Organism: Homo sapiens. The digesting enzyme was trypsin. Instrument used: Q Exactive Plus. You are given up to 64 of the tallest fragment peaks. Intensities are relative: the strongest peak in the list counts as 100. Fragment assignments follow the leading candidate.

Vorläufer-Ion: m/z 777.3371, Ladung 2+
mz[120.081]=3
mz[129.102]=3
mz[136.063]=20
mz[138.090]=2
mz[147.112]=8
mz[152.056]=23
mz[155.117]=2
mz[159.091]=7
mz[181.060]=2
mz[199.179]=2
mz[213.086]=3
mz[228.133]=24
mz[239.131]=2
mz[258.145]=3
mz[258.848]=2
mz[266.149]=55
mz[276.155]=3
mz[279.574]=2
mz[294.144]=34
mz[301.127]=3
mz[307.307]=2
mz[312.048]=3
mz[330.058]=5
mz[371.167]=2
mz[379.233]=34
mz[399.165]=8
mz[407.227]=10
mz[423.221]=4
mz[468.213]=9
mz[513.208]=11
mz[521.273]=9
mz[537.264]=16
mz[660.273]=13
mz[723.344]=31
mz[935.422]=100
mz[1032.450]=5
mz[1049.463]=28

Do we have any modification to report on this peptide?
Yes - cyclisation to pyroglutamate on the N-terminus and phosphorylation on S2.

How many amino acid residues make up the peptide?
Residue count: 12.

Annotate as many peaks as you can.
935.42 y7; 294.14 b3-H3PO4; 723.34 y5; 1049.46 y8; 228.13 IN internal; 537.26 y4; 660.27 PDWNF internal; 513.21 NPDW internal; 407.23 b4-H3PO4; 521.27 b5-H3PO4; 468.21 y7++; 399.17 PDW internal; 147.11 y1; 159.09 immonium W; 423.22 y3; 120.08 immonium F; 258.15 y2-H2O; 213.09 PD internal; 301.13 WN internal; 129.10 y1-H2O; 276.16 y2; 181.06 b2-H3PO4

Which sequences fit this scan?
[Gln->pyro-Glu]-QS[Phospho]IINPDWNFEK
Match probability: 0.99
Other possibilities: none found

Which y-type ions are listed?
y1, y2, y3, y4, y5, y7 and y8.